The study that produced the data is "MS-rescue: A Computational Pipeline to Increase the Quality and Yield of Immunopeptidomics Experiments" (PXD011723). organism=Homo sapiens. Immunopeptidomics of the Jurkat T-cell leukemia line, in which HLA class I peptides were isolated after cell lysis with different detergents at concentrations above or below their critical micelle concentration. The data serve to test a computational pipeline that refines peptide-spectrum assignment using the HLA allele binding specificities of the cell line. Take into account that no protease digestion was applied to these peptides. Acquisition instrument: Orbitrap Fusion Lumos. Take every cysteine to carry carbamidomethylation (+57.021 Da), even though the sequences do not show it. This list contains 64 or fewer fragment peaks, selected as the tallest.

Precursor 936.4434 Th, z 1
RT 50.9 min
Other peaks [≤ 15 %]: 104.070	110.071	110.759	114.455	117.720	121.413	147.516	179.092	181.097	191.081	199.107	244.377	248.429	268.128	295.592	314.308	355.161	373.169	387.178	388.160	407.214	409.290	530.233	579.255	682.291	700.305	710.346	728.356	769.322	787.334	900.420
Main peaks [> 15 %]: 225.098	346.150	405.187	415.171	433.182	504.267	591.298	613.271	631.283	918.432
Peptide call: [-17.0265]-QPHSPTSSL
Posterior probability: 99%
Calculated mass: 935.4349 Da | Cleavages seen: 5 of 8 | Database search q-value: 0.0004 | From protein: Angiomotin (AMOT, Q4VCS5) | Protein positions: 306-314 | Organism: Homo sapiens | Precursor neutral mass: 935.436 Da
Fragment assignments:
  110.07 immonium H
  181.10 a2
  199.11 internal PT
  225.10 internal HS
  346.15 b3
  373.17 internal SPTS
  405.19 a4
  407.21 y4
  415.17 b4-H2O
  433.18 b4
  504.27 y5
  530.23 b5
  591.30 y6
  613.27 b6-H2O
  631.28 b6
  700.31 b7-H2O
  710.35 y7-H2O
  728.36 y7
  787.33 b8-H2O
  918.43 parent-H2O